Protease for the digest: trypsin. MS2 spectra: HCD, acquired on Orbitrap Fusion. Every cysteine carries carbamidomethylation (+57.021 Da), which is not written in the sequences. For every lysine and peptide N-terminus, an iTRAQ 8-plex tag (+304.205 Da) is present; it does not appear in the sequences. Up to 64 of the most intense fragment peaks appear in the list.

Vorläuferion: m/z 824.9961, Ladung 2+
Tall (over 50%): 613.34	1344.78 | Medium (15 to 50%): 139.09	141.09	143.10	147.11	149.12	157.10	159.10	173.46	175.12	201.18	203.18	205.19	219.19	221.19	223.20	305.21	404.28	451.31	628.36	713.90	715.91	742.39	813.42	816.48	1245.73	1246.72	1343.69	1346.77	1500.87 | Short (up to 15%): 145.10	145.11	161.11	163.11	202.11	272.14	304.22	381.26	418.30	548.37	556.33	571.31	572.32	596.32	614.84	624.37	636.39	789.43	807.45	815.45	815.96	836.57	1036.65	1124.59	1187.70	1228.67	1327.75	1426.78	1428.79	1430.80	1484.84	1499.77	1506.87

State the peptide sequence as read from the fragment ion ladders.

Precursor neutral mass is 1647.978 Da (m/z 824.9961, charge state 2+).

Starting from water plus a proton (19.018), the y series reads from the C-terminus:
y1 175.12: +156.10 = R
y? 556.33: +381.21 = an unresolved gap
y? 613.34: +57.01 = G
y? 742.39: +129.05 = E
y? 813.42: +71.03 = A
y? 1245.73: +432.31 = K(+304.21)
Delta mass, final y ion to intact peptide (MH+): 403.25 = V with the terminal +304.21

b series, read from the N-terminus, beginning at a proton (1.007):
b1 404.28: +403.27 = V with the terminal +304.21
b2 836.57: +432.29 = K(+304.21)
b4 1036.65: +200.08 = perhaps A + E (order unknown)

That gives VKAEG<gap 381.21>R; these steps do not settle the rest.

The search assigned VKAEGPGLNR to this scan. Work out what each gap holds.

Gap 381.21 -> PGLN (381.201)
Calculated mass 1647.988 Da; observed 1647.978 Da.

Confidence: near certain
Ion assignments: y1 (175.12), y2-NH3 (272.14), b1 (404.28), y5 (556.33), y6-NH3 (596.32), y6 (613.34), y9-NH3 2+ (614.84), b7 2+ (624.37), y7 (742.39), y8 (813.42), prec-NH3 2+ (816.48), b2 (836.57), b4 (1036.65), y9-NH3 (1228.67), y9 (1245.73)